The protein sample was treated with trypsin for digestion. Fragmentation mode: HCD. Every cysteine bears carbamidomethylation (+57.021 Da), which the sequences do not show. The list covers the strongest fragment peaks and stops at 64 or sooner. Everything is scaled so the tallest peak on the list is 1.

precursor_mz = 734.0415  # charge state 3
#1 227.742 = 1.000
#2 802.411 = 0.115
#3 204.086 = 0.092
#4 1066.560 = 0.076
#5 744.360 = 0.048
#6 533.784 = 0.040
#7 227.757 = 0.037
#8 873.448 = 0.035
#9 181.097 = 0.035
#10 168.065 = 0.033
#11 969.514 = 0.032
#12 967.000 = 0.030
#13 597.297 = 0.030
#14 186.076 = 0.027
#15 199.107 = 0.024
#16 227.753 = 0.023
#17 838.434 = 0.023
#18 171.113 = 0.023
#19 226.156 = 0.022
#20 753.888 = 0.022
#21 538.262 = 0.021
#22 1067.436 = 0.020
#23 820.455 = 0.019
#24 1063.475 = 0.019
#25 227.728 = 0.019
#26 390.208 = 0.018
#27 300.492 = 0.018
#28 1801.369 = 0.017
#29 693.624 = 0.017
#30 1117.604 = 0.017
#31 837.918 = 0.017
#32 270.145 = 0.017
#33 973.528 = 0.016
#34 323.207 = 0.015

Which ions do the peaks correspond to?
ion	m/z
y3	390.208
y6	744.360
y8	969.514
y9	1066.560
y9++	533.784
y13++	753.888
y14++	802.411
y16++	873.448
b2	199.107
b3	270.145
b7	597.297
b2-H2O	181.097
a2	171.113
internal PPK	323.207
internal PPSQQ	538.262

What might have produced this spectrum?
PTAGQAAPPSQQPPKPQEQSR (99%)

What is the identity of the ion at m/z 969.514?
That's y8 at m/z 969.514, in other words the last 8 residues (PKPQEQSR), charge 1+.